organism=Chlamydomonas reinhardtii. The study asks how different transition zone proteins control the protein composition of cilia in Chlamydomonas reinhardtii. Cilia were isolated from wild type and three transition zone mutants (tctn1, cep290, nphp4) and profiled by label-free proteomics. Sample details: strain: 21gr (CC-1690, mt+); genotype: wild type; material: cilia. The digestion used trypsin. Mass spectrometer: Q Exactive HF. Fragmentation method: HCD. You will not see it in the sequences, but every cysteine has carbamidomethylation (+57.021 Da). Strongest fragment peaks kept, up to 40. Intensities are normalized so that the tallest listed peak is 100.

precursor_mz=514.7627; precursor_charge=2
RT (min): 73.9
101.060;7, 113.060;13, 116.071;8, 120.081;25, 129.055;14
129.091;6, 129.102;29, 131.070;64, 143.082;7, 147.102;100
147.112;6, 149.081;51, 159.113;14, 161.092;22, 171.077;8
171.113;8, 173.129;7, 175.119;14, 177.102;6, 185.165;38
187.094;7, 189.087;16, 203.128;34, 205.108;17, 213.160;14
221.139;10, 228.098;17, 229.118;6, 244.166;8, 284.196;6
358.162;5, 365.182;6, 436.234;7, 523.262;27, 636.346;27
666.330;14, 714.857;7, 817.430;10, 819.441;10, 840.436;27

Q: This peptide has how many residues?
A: Length: 9 residues.

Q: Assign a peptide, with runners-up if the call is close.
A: TSGFLSFNR, probability 99%

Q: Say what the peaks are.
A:
120.081 → immonium F
161.092 → a2+
171.077 → b2-H2O+
175.119 → y1+
189.087 → b2+
228.098 → b3-H2O+
436.234 → y3+
523.262 → y4+
636.346 → y5+
840.436 → y7+

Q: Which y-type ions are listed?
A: y1, y3, y4, y5 and y7.

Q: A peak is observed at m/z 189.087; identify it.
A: That's b2+ at m/z 189.087, in other words the first 2 residues (TS), charge 1+.